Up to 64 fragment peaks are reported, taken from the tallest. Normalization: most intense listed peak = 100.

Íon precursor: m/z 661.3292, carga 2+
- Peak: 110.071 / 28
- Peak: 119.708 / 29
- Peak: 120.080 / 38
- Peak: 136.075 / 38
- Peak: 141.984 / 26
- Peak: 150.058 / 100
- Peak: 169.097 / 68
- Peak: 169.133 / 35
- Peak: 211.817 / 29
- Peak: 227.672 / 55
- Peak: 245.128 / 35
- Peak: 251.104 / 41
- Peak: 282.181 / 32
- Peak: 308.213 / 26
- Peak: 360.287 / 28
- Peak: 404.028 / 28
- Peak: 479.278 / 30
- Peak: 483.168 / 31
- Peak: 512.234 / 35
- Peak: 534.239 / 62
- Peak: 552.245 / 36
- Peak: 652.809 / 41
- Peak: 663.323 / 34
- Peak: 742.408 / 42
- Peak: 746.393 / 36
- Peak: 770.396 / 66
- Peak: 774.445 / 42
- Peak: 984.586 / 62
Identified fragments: 150.058 y1 +M | 251.104 y2 +T | 552.245 y5 +PFG | 169.097 b2 +AP | 282.181 b3 +L | 770.396 b7 | 534.239 y5-H2O | 742.408 a7 | 652.809 parent-NH3^2 | 245.128 internal-PF | 120.080 F immonium | 136.075 Y immonium
Ranking:
1. APLPDLYPFGTM | 80%

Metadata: Sample species: Homo sapiens. Experimental condition: material: colon biopsy tissue; clinical group: severe ulcerative colitis; treatment: none (no infliximab history). Protein cleavage by trypsin. Spectra from Orbitrap Exploris 480, fragmentation method HCD.